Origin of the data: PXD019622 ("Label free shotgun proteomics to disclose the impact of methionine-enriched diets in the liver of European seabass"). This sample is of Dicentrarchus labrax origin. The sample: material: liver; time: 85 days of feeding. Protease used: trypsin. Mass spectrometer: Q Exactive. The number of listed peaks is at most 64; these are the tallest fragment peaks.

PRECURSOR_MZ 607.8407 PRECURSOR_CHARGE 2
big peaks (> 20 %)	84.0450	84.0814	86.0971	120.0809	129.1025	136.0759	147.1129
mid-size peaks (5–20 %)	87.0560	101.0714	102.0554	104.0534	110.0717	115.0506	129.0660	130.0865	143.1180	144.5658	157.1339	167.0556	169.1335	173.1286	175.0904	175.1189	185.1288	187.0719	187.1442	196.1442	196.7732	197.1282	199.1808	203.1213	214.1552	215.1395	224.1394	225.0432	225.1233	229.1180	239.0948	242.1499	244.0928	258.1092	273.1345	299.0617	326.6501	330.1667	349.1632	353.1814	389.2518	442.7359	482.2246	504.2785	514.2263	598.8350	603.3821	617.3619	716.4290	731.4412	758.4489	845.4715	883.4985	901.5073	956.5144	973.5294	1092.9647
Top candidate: QLQEVLDITR, probability 99%
Theoretical neutral mass: 1213.6667 Da
Precursor error: +0.2 ppm
Cleavages seen: 7 of 9
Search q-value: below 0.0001
Protein: Inositol hexakisphosphate and diphosphoinositol-pentakisphosphate kinase (ppip5k1a, A0A8C4I322)
Location: 439-448
Observed mass: 1213.667 Da
Residues the ladder does not order: Q1-L2, I8-T9
Peak annotations: E-H2O immonium (84.05) | L/I immonium (86.10) | a(1) (101.07) | E immonium (102.06) | y(1) (175.12) | a(2) (214.16) | b(2)-H2O (224.14) | b(2)-NH3 (225.12) | b(2) (242.15) | int DIT (330.17) | b(3)-NH3 (353.18) | y(3) (389.25) | b(4)-NH3 (482.22) | y(4) (504.28) | precursor-H2O(2+) (598.84) | y(5) (617.36) | y(6) (716.43) | y(7) (845.47) | y(8)-NH3 (956.51) | y(8) (973.53)